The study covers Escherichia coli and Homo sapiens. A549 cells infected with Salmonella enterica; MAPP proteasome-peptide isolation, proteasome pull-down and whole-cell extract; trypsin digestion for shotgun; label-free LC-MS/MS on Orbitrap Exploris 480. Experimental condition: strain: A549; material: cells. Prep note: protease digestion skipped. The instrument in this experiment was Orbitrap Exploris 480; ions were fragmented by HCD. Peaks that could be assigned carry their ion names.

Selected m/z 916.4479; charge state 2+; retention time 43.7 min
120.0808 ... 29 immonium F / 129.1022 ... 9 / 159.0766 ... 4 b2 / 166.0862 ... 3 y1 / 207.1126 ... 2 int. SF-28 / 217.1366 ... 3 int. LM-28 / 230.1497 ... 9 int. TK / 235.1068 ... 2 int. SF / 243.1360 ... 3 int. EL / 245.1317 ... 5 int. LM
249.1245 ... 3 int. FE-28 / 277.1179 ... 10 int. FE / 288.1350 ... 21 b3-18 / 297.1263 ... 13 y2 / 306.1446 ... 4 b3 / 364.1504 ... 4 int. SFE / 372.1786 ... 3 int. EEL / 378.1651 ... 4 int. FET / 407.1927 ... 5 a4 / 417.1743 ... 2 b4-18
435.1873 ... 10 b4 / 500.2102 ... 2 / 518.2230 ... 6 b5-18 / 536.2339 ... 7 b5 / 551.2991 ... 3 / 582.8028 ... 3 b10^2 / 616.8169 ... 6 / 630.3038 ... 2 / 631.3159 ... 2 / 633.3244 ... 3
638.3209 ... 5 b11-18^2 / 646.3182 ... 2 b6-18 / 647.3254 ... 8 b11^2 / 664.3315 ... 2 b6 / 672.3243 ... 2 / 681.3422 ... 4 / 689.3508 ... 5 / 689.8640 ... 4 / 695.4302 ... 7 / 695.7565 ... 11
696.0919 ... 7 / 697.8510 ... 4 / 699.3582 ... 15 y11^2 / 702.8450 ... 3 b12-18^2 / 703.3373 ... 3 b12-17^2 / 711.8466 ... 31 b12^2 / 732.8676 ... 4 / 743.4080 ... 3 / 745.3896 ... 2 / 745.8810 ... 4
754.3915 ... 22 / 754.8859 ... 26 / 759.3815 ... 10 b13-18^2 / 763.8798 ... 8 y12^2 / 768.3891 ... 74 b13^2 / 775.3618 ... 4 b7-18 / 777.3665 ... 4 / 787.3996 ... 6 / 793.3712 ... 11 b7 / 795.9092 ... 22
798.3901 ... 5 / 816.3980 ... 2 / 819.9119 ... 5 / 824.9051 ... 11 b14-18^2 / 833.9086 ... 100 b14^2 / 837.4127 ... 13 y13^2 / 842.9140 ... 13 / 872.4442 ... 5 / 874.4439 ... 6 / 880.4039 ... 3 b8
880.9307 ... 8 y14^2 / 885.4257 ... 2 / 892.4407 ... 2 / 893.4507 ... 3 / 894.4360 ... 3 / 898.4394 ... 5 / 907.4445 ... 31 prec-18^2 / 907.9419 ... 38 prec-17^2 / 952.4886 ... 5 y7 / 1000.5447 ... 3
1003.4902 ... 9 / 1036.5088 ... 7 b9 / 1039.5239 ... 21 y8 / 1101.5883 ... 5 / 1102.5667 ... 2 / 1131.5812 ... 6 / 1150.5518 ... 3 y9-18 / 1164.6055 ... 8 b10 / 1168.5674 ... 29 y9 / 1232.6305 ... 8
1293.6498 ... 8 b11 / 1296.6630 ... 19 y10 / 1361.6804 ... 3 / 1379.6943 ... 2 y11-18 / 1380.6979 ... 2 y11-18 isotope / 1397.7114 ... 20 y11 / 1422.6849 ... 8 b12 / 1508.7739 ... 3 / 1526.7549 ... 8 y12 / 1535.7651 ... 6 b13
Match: ASFETKESRKEELMF
How sure: confident, 99%
Close rivals: none
Molecular formula: C80H126N20O27S
Calculated monoisotopic mass: 1830.8822 Da
Mass error: -0.5 ppm
Bond coverage: 14 of 14